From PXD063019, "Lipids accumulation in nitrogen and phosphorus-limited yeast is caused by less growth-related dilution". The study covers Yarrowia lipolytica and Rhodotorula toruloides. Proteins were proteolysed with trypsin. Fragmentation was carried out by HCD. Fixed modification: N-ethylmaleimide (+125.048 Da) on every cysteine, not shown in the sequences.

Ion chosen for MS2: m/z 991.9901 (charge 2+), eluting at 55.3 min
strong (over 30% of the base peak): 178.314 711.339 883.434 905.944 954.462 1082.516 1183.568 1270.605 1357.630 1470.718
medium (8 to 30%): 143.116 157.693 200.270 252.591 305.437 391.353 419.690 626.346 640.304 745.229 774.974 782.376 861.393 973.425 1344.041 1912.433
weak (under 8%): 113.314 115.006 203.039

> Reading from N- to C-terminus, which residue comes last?
R = arginine.

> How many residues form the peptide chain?
Residue count: 20.

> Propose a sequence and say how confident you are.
{"GLVDQLSSTQATAASGSYAR": "very high"}

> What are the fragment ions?
143.12: a2, 626.35: b6, 640.30: y6, 711.34: y7, 782.38: y8, 954.46: y10, 1082.52: y11, 1183.57: y12, 1270.61: y13, 1357.63: y14, 1470.72: y15

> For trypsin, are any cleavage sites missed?
No missed sites.

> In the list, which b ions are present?
b6.

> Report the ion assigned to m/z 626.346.
The ion b6 gives the peak at m/z 626.346; it corresponds to the first 6 residues (GLVDQL), charge 1+.

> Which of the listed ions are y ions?
y6, y7, y8, y10, y11, y12, y13, y14 and y15.